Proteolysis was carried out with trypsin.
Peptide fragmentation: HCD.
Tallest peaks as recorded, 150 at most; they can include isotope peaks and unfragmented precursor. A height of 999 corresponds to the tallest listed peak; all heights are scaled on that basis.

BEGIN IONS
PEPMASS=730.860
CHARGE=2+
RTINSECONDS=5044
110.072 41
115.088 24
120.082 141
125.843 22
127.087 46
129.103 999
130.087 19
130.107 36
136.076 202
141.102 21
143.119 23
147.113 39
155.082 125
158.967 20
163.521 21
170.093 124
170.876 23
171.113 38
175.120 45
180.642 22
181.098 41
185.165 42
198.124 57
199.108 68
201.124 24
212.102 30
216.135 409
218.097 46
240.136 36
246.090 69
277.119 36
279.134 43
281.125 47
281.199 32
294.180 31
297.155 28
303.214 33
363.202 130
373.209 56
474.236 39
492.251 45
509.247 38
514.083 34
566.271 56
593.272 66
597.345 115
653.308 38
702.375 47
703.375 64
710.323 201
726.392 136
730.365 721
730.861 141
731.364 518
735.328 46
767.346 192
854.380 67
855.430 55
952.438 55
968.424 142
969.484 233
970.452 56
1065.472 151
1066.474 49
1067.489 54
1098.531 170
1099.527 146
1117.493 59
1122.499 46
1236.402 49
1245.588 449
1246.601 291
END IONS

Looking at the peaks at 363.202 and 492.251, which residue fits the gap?
Peak-to-peak difference 129.049; matches glutamate (E), residue mass 129.043.

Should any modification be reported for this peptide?
No.

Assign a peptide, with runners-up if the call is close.
SKFENEEFFRK
ID confidence: 90%

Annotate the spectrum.
y1 147.113, y2 303.214, y4 597.345, y5 726.392, y6 855.430, y7 969.484, y8 1098.531, y9 1245.588, b2 216.135, b3 363.202, b4 492.251, b6 735.328, y1-H2O 129.103, y1-NH3 130.087, y7-NH3 952.438, b2-H2O 198.124, b2-NH3 199.108, b4-H2O 474.236, prec++ 730.861, imm. F 120.082, y1-H2O M+1 130.107, y8 M+1 1099.527, y9 M+1 1246.601